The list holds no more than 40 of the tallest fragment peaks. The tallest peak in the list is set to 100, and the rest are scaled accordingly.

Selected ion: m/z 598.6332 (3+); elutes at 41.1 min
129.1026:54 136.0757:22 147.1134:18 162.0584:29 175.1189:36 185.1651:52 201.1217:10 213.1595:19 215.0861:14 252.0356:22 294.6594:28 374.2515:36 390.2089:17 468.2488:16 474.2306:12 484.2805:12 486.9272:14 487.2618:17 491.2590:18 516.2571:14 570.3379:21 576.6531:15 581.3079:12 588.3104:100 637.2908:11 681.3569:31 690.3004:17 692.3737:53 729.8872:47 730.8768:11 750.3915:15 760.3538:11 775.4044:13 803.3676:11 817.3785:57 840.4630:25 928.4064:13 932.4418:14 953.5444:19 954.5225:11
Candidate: VIKDFM[Oxidation]VQGGDPTGTGR - 0.99
Chemical formula: C76H124N22O26S
Theoretical neutral mass: 1792.8778 Da
Mass error: -0.0 ppm
Matched intensity: 39%
Order taken from the database: V1-I2, K3-M6, V7-Q8, G10-D11, G14-G16
Identified fragments: 588.3104 y6; 817.3785 y9; 185.1651 a2; 175.1189 y1; 294.6594 y6^2+; 213.1595 b2; 491.2590 y5; 390.2089 y4; 750.3915 b6; 928.4064 y10-17; 474.2306 y5-17; 760.3538 y8

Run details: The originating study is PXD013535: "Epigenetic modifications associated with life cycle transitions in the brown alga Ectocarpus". Sample from Ectocarpus siliculosus. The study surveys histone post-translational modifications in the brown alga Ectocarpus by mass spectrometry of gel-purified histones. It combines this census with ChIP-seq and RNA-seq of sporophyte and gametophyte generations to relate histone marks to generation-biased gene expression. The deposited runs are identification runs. Conditions of this sample: strain: Ec32; material: histones from isolated nuclei; extract: acid-extracted histones, SDS-PAGE gel band, protease digest. Protease: trypsin. Peptides were fragmented with HCD and the spectra were recorded on Q Exactive HF-X.